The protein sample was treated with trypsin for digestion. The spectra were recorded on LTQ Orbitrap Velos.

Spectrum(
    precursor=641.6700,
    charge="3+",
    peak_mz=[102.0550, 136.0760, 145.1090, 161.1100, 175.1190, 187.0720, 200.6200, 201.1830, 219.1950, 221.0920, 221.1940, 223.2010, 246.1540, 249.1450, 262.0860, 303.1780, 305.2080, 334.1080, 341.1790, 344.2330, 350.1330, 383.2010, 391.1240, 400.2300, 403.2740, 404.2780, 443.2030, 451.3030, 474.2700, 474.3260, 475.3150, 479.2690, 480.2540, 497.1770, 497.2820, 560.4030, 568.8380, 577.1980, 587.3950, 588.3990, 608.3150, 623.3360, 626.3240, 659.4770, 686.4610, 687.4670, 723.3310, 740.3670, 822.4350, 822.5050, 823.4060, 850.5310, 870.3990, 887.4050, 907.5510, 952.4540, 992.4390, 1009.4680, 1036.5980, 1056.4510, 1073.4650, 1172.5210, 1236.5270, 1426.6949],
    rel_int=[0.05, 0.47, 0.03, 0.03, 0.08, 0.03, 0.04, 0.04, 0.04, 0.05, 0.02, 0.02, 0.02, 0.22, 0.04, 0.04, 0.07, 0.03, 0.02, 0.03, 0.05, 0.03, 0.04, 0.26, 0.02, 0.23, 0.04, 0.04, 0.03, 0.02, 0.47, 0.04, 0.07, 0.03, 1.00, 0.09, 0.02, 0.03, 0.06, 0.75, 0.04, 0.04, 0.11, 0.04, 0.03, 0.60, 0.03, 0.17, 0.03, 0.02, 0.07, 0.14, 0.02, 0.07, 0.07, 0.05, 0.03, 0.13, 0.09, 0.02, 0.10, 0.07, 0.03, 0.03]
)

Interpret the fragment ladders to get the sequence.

Precursor at m/z 641.6700 and 3+, hence neutral mass 1921.988 Da.

Take water plus a proton (19.018) as the start and read the y series from the C-terminus:
y1 175.1190: +156.1012 = R
y2 246.1540: +71.0350 = A
y3 303.1780: +57.0240 = G
y4 400.2300: +97.0520 = P
y5 497.2820: +97.0520 = P
y6 626.3240: +129.0420 = E
y7 740.3670: +114.0430 = N
y8 887.4050: +147.0380 = M(+15.99)
y? 1073.4650: +186.0600 = a gap that could be W, or A + D, or E + G
y? 1236.5270: +163.0620 = Y
MH+ minus the last y ion: 686.47 = a stretch of undetermined residues

b series (read from the N-terminus; start 1.007, a proton):
b1 404.2780: +403.2707 = V with the terminal +304.21
b2 475.3150: +71.0370 = A
b3 588.3990: +113.0840 = L/I
b4 687.4670: +99.0680 = V
b5 850.5310: +163.0640 = Y
b6 907.5510: +57.0200 = G
b7 1036.5980: +129.0470 = perhaps E

The steps fix [+304.2054]-VALVYG[129.0470]M[+15.9949]NEPPGAR, where a mass stands for residues that they leave open. Each L may be isoleucine.

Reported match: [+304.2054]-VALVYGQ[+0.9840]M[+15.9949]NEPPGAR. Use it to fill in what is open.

- Q[+0.9840]: calculated 129.043, observed 129.0470
Total: 1921.987 Da calculated, 1921.988 Da from the precursor.

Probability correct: 99%
Explained peaks: imm(E) = 102.0550, imm(Y) = 136.0760, y1 = 175.1190, internal GQ[+0.9840] = 187.0720, y4²⁺ = 200.6200, internal YG = 221.0920, y2 = 246.1540, y5²⁺ = 249.1450, internal M[+15.9949]N = 262.0860, y3 = 303.1780, internal GQ[+0.9840]M[+15.9949] = 334.1080, internal YGQ[+0.9840] = 350.1330, y4-NH3 = 383.2010, internal Q[+0.9840]M[+15.9949]N = 391.1240, y4 = 400.2300, b1 = 404.2780, b2 = 475.3150, y5-NH3 = 480.2540, y5 = 497.2820, a3 = 560.4030, b3 = 588.3990, y6-H2O = 608.3150, y6 = 626.3240, a4 = 659.4770, b4 = 687.4670, y7-NH3 = 723.3310, y7 = 740.3670, y8-CH4SO = 823.4060, b5 = 850.5310, y8 = 887.4050, b6 = 907.5510, y10-CH4SO = 1009.4680, b7 = 1036.5980, y10-NH3 = 1056.4510, y10 = 1073.4650, y11 = 1236.5270, b10 = 1426.6949